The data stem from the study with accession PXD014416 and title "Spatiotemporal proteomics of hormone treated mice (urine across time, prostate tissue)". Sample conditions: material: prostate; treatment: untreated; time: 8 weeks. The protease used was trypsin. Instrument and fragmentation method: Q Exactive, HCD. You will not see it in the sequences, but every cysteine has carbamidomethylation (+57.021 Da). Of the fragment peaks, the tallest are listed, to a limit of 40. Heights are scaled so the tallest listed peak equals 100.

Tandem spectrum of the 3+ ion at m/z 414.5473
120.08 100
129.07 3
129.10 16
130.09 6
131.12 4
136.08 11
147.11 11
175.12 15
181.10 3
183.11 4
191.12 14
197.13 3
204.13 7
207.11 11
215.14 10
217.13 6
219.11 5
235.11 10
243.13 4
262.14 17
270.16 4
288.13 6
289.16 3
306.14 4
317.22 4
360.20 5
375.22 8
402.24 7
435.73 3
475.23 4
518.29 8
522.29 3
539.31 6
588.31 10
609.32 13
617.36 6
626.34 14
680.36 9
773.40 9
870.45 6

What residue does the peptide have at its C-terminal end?
Arginine, R.

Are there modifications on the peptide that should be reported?
No reportable modification.

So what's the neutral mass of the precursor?
Taking the proton mass 1.00728 off the m/z and then multiplying by 3 gives 1240.620 Da.

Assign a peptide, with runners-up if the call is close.
LEEPFSHLNR (prob. 99%)

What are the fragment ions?
175.12 is y1, 289.16 is y2, 402.24 is y3, 539.31 is y4, 270.16 is y4²⁺, 626.34 is y5, 773.40 is y6, 870.45 is y7, 435.73 is y7²⁺, 243.13 is b2, 215.14 is a2, 207.11 is int. FS-CO, 235.11 is int. FS, 120.08 is imm(F)

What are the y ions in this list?
y1, y2, y3, y4, y5, y6 and y7.

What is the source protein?
Unconventional myosin-Va (Myo5c, E9Q1F5), residues 1243 to 1252.

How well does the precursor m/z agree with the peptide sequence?
With a calculated m/z of 414.5473, the error comes to 0.0 ppm.

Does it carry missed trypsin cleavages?
Count: 0.